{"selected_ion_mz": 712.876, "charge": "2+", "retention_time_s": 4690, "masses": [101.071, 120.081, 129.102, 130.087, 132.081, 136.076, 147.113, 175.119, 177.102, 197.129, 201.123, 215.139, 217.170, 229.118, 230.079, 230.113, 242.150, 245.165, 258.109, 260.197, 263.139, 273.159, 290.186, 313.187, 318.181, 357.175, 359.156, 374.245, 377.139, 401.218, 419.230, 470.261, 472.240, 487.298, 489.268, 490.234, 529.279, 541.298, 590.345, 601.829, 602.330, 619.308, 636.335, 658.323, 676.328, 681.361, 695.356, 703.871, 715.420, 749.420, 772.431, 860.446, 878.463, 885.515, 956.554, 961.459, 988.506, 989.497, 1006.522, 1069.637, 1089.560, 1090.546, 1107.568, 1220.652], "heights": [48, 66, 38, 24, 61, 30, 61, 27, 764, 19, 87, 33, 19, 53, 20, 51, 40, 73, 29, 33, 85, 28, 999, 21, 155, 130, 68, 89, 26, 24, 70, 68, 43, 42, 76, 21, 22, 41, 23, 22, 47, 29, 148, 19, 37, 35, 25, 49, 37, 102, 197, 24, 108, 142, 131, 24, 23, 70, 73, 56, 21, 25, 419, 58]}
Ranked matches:
* (+57.02)-FLTQEIFDNLK, probability 0.80
Precursor neutral mass: 1423.737 Da
Matched peaks: 101.071 imm. Q | 120.081 imm. F | 129.102 y(1)-H2O | 130.087 y(1)-NH3 | 147.113 y(1) | 177.102 a(1) | 197.129 int(LT-H2O) | 215.139 int(LT) | 230.079 int(DN) | 230.113 int(TQ) | 258.109 int(QE) | 260.197 y(2) | 290.186 a(2) | 318.181 b(2) | 359.156 int(TQE) | 401.218 b(3)-H2O | 419.230 b(3) | 472.240 y(4)-NH3 | 489.268 y(4) | 529.279 b(4)-H2O | 601.829 y(10)-H2O++ | 619.308 y(5)-NH3 | 636.335 y(5) | 658.323 b(5)-H2O | 676.328 b(5) | 703.871 precursor-H2O++ | 749.420 y(6) | 860.446 y(7)-H2O | 878.463 y(7) | 988.506 y(8)-H2O | 989.497 y(8)-NH3 | 1006.522 y(8) | 1089.560 y(9)-H2O | 1090.546 y(9)-NH3 | 1107.568 y(9) | 1220.652 y(10)

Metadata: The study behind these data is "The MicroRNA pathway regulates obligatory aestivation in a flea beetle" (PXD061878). Organism: Psylliodes chrysocephalus. The sample: material: whole body, adult females (pool of 4). Cleavage enzyme: trypsin. Fragmentation was carried out by HCD, with Q Exactive as the instrument.